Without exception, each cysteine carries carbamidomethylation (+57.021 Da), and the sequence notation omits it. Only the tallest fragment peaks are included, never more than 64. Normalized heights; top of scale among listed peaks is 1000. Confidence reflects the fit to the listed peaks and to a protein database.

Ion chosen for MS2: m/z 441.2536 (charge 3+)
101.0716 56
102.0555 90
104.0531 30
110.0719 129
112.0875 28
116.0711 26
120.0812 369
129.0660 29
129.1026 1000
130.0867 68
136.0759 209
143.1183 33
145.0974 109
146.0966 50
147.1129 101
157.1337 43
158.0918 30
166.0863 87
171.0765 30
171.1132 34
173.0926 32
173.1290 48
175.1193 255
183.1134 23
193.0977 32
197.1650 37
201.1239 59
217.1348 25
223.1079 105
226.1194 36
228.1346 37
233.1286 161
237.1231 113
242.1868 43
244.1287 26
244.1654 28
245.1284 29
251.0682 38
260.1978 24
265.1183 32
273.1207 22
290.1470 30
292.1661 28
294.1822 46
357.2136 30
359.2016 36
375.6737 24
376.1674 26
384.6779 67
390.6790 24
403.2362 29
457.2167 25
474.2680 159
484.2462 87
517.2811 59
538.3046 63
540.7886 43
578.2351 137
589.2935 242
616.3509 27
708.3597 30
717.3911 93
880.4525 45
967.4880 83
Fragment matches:
* 112.0875 = Imm-R-NH3
* 136.0759 = Imm-Y
* 158.0918 = y1-NH3+
* 175.1193 = y1+
* 242.1868 = b2+
* 273.1207 = y2-NH3+
* 290.1470 = y2+
* 294.1822 = b5-H2O++
* 359.2016 = y6++
* 474.2680 = y4+
* 484.2462 = y8++
* 540.7886 = y9++
* 589.2935 = y5+
* 717.3911 = y6+
* 880.4525 = y7+
* 967.4880 = y8+
Top hit: LKISYKDALDR (0.70); alternatively LKISYKDAIN(deam)R (0.20)
More than one sequence is compatible with the scan.

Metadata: Sampled organism(s): Homo sapiens. Conditions of this sample: material: colon mucosa biopsy (sigmoid); clinical group: ulcerative colitis (non-inflamed tissue); method: nanoLC C18, Q Exactive Plus, positive DDA, label-free. Cleavage enzyme: trypsin. The technique used to fragment the peptides was HCD.